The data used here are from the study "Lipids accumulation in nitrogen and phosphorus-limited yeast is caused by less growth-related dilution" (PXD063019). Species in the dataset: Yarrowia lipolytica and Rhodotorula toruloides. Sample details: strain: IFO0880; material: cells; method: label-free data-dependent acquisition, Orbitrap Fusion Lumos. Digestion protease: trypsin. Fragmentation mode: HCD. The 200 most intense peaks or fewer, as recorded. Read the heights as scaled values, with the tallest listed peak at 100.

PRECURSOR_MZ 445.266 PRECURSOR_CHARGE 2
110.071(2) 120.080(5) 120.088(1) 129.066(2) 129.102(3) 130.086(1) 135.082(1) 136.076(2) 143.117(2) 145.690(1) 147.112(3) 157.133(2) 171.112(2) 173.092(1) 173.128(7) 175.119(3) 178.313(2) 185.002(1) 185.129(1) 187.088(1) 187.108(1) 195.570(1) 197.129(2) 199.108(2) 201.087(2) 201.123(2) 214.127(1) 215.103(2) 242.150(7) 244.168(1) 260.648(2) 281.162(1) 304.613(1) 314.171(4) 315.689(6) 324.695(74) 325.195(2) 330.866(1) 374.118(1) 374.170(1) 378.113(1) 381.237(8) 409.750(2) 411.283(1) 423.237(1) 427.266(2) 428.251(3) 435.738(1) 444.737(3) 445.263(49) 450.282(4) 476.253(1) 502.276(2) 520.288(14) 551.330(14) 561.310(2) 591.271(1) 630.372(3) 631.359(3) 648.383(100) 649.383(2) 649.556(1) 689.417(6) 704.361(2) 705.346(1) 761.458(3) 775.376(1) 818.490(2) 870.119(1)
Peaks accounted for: 147.112 = y(1) +K | 450.282 = y(3) +FR | 551.330 = y(4) +T | 648.383 = y(5) +P | 324.695 = y(5)²⁺ | 381.237 = y(6)²⁺ +L | 818.490 = y(7) +G | 409.750 = y(7)²⁺ | 129.066 = b(2) +AG | 242.150 = b(3) +L | 129.102 = y(1)-H2O | 130.086 = y(1)-NH3 | 630.372 = y(5)-H2O | 631.359 = y(5)-NH3 | 315.689 = y(5)-H2O²⁺ | 445.263 = p²⁺ | 143.117 = internal GL-CO | 171.112 = internal GL | 199.108 = internal PT | 502.276 = internal PTFR | 120.080 = imm. F | 325.195 = y(5)²⁺ 13C | 649.383 = y(5) 13C
Possible sequences: {"AGLPTFRK": "99%"}
Modified residues: none | Formula: C41H68N12O10 | Theoretical neutral mass: 888.5181 Da | Cleavages seen: 6 of 7 | Neutral mass: 888.517 Da | Specificity: one end was not made by the enzyme | Order taken from the database: F6-R7